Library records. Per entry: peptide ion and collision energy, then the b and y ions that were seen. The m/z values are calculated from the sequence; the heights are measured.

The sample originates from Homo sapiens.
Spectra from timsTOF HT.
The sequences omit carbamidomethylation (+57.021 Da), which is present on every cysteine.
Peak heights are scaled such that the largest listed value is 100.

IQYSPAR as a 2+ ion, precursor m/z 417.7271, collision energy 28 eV
242.150 | 37 <b2>
343.209 | 36 <y3>
430.241 | 62 <y4>
593.304 | 100 <y5>
721.363 | 47 <y6>

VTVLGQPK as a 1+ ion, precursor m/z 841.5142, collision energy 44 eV
300.192 | 77 <b3>
372.224 | 46 <y3>
413.276 | 95 <b4>
429.246 | 100 <y4>
542.330 | 42 <y5>
598.356 | 46 <b6>
641.398 | 77 <y6>
742.446 | 64 <y7>

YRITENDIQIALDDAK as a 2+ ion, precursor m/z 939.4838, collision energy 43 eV
333.177 | 31 <y3>
433.256 | 66 <b3>
448.204 | 51 <y4>
561.288 | 42 <y5>
632.325 | 100 <y6>
777.389 | 50 <b6>
873.468 | 51 <y8>
892.416 | 92 <b7>
986.552 | 51 <y9>
1005.500 | 48 <b8>
1101.579 | 42 <y10>
1133.559 | 24 <b9>
1215.622 | 24 <y11>
1317.680 | 31 <b11>
1545.791 | 29 <b13>
1660.818 | 23 <b14>

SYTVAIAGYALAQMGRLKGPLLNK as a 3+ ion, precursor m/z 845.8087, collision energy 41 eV
251.103 | 10 <b2>
352.150 | 20 <b3>
374.240 | 11 <y3>
385.250 | 19 <y7++>
451.219 | 20 <b4>
487.324 | 11 <y4>
522.256 | 18 <b5>
584.377 | 18 <y5>
613.874 | 21 <y11++>
635.340 | 8 <b6>
641.398 | 14 <y6>
713.422 | 20 <y13++>
763.398 | 13 <b8>
769.493 | 10 <y7>
769.964 | 13 <y14++>
805.482 | 18 <y15++>
887.014 | 21 <y16++>
915.525 | 68 <y17++>
951.043 | 100 <y18++>
1007.585 | 46 <y19++>
1043.104 | 54 <y20++>
1092.638 | 14 <y21++>
1143.162 | 30 <y22++>

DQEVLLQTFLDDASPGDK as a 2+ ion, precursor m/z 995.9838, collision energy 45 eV
373.135 | 100 <b3>
416.214 | 61 <y4>
472.204 | 63 <b4>
503.246 | 74 <y5>
574.283 | 58 <y6>
585.288 | 77 <b5>
698.372 | 60 <b6>
804.337 | 79 <y8>
826.430 | 31 <b7>
917.421 | 62 <y9>
927.478 | 39 <b8>
1064.490 | 40 <y10>
1165.537 | 53 <y11>
1293.596 | 45 <y12>
1406.680 | 48 <y13>
1519.764 | 54 <y14>

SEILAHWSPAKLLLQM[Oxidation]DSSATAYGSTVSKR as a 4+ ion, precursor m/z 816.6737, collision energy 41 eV
295.685 | 100 <y5++>
326.177 | 56 <b6++>
390.246 | 50 <y3>
449.243 | 80 <y8++>
489.314 | 28 <y4>
511.259 | 52 <b9++>
590.362 | 43 <y5>
651.346 | 72 <b6>
667.367 | 52 <b12++>
677.394 | 30 <y6>
734.416 | 34 <y7>
837.425 | 28 <b7>
852.896 | 26 <y16++>
897.479 | 33 <y8>
909.439 | 17 <y17++>
924.457 | 64 <b8>
968.516 | 42 <y9>
975.511 | 20 <b17++>
1062.543 | 56 <b19++>
1069.564 | 44 <y10>
1092.547 | 32 <b10>
1098.062 | 28 <b20++>
1170.615 | 30 <y22++>
1265.636 | 24 <b23++>
1687.953 | 17 <b15>

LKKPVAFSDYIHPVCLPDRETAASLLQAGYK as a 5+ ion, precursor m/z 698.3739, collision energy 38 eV
310.176 | 23 <y2>
367.198 | 35 <y3>
370.281 | 35 <b3>
438.235 | 45 <y4>
440.250 | 16 <y8++>
561.811 | 40 <y11++>
566.293 | 57 <y5>
566.402 | 27 <b5>
637.440 | 31 <b6>
679.377 | 20 <y6>
810.423 | 100 <y15++>
866.965 | 38 <y16++>
878.466 | 19 <b15++>
946.980 | 15 <y17++>
950.531 | 23 <y9>
986.567 | 23 <b9>
996.515 | 17 <y18++>
1041.048 | 19 <b18++>
1045.041 | 56 <y19++>
1113.570 | 24 <y20++>
1149.630 | 14 <b10>
1305.181 | 18 <b23++>
1461.726 | 29 <y26++>

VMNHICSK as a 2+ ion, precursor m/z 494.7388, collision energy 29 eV
234.145 | 43 <y2>
394.175 | 100 <y3>
482.218 | 27 <b4>
507.260 | 20 <y4>
595.302 | 17 <b5>
644.318 | 69 <y5>
755.333 | 52 <b6>
758.361 | 65 <y6>
842.365 | 21 <b7>
889.402 | 72 <y7>

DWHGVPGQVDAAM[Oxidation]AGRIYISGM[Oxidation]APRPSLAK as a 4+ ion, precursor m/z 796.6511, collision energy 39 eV
218.150 | 80 <y2>
439.172 | 80 <b3>
496.194 | 66 <b4>
595.262 | 64 <b5>
617.286 | 57 <b12++>
671.420 | 60 <y6>
768.473 | 52 <y7>
970.957 | 43 <b18++>
976.016 | 51 <y18++>
1027.499 | 62 <b19++>
1091.490 | 50 <b10>
1154.101 | 100 <y22++>
1162.528 | 32 <b11>

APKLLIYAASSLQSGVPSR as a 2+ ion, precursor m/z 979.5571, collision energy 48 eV
359.204 | 100 <y3>
410.276 | 15 <b4>
458.272 | 19 <y4>
515.294 | 18 <y5>
602.326 | 40 <y6>
636.444 | 9 <b6>
730.384 | 27 <y7>
843.468 | 22 <y8>
870.545 | 15 <b8>
930.500 | 6 <y9>
941.582 | 13 <b9>
1017.532 | 12 <y10>
1088.569 | 9 <y11>
1159.607 | 21 <y12>
1228.730 | 9 <b12>
1322.670 | 36 <y13>
1435.754 | 9 <y14>
1548.838 | 9 <y15>

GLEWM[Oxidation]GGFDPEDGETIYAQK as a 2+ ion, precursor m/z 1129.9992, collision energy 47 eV
346.208 | 91 <y3>
486.235 | 51 <b4>
509.272 | 62 <y4>
622.356 | 76 <y5>
633.270 | 53 <b5>
690.292 | 34 <b6>
747.313 | 51 <b7>
852.446 | 55 <y7>
894.381 | 84 <b8>
909.468 | 64 <y8>
1009.408 | 44 <b9>
1024.495 | 40 <y9>
1250.590 | 54 <y11>
1365.617 | 100 <y12>
1626.728 | 49 <y15>
1637.642 | 49 <b15>

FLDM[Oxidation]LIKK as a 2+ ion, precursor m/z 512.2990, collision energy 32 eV
275.208 | 65 <y2>
376.187 | 20 <b3>
388.292 | 42 <y3>
501.376 | 24 <y4>
523.222 | 21 <b4>
636.306 | 29 <b5>
648.411 | 100 <y5>
763.438 | 42 <y6>
876.522 | 24 <y7>